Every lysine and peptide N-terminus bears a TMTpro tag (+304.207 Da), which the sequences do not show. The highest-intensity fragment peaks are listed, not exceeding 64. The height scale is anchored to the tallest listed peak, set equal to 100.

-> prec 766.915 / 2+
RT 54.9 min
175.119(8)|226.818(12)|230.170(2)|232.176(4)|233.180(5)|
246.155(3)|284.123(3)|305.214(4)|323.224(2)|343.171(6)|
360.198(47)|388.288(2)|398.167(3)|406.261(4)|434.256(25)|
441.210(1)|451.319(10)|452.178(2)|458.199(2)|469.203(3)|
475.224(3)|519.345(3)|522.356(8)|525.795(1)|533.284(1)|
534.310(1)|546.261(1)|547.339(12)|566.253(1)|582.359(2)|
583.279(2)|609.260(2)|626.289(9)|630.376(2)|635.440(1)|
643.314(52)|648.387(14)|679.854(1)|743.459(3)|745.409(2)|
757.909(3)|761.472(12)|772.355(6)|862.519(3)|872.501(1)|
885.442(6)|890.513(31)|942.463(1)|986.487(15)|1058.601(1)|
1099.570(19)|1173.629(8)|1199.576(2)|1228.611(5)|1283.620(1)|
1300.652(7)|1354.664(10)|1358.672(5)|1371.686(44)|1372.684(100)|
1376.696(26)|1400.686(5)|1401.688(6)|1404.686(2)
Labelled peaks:
175.119  y1 +R
246.155  y2 +A
360.198  y3 +N
475.224  y4 +D
546.261  y5 +A
643.314  y6 +P
772.355  y7 +E
885.442  y8 +L
986.487  y9 +T
1099.570  y10 +I
434.256  b1 +E
547.339  b2 +I
648.387  b3 +T
761.472  b4 +L
890.513  b5 +E
1058.601  b7 +PA
1173.629  b8 +D
343.171  y3-NH3
458.199  y4-NH3
626.289  y6-NH3
630.376  b3-H2O
743.459  b4-H2O
872.501  b5-H2O
406.261  a1
519.345  a2
862.519  a5
757.909  p-H2O++
284.123  internal PAD
398.167  internal PADN
469.203  internal PADNA
305.214  intact tag
Match: EITLEPADNAR 0.99
Share of listed intensity explained: 53%
Backbone bonds with an ion: 10 of 10
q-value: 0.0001
Order not fixed by the main ion series: none

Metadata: Digest: trypsin. MS/MS acquired on Orbitrap Fusion Lumos.